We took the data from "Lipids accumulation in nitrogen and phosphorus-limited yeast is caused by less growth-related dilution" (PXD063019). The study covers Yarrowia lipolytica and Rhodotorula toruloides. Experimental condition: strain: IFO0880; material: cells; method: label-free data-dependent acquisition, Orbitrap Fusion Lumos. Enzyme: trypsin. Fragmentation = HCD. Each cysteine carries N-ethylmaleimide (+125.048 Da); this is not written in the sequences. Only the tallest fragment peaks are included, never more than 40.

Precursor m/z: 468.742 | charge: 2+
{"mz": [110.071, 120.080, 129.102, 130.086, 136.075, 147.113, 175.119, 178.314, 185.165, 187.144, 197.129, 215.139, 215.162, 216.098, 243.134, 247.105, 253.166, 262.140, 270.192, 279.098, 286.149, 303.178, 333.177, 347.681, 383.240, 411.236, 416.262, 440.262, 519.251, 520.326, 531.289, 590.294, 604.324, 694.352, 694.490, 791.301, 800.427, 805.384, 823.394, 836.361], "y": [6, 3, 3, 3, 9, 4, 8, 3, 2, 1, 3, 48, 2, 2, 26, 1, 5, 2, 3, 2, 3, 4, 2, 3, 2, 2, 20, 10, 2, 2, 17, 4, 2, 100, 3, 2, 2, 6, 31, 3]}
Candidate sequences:
  LEYDLQR (0.99)
Calculated mass: 935.4712 Da | Explained intensity: 78% | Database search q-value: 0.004 | Cleavage: one end was not made by the enzyme | Residues the ladder does not order: none
Annotation: 136.08 (Y immonium), 175.12 (y1), 215.14 (a2), 243.13 (b2), 279.10 (internal YD), 286.15 (y2-NH3), 303.18 (y2), 347.68 (y5^2), 416.26 (y3), 531.29 (y4), 694.35 (y5), 805.38 (y6-H2O), 823.39 (y6)